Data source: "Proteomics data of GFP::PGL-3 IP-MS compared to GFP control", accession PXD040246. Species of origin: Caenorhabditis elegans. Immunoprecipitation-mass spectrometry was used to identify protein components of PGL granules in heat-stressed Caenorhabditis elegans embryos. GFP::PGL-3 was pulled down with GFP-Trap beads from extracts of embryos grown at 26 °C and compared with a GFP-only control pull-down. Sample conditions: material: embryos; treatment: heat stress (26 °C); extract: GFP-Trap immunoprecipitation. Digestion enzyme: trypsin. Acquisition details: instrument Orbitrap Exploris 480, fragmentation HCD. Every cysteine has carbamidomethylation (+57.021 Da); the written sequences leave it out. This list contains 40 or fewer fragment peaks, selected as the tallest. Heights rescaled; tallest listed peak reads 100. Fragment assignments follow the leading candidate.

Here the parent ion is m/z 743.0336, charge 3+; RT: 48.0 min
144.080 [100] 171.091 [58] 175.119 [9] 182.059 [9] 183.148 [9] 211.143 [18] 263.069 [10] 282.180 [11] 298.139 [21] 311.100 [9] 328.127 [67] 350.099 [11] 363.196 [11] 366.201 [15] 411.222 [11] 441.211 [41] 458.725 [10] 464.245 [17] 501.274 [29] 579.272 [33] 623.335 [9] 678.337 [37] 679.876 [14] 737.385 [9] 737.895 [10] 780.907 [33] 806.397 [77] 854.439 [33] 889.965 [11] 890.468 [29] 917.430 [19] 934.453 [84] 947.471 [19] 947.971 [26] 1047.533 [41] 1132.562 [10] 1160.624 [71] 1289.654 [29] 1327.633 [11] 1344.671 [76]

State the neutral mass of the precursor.
2226.079 Da, obtained as 3 × (m/z − 1.00728).

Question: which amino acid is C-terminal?
Residue: arginine (R).

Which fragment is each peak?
{"y1 +R": 175.119, "y4 +PTQ": 501.274, "y11²⁺": 623.335, "y12²⁺ +L": 679.876, "y13²⁺ +D": 737.385, "y14²⁺ +S": 780.907, "y15²⁺ +F": 854.439, "y16²⁺ +A": 889.965, "y17²⁺ +D": 947.471, "y17²⁺ 13C": 947.971}

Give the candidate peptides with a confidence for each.
VSM(+15.99)DAFSDLLNQGGFKPTQR (99%)

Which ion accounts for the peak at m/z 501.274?
m/z 501.274 represents y4, namely the last 4 residues (PTQR), charge 1+.

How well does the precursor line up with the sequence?
Error +2.3 ppm vs. calculated m/z 743.0319.

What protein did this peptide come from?
J domain-containing protein (dnj-25, A0A486WXP9), residues 652 to 671.

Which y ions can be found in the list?
y1, y4, y11, y12, y13, y14, y15, y16 and y17.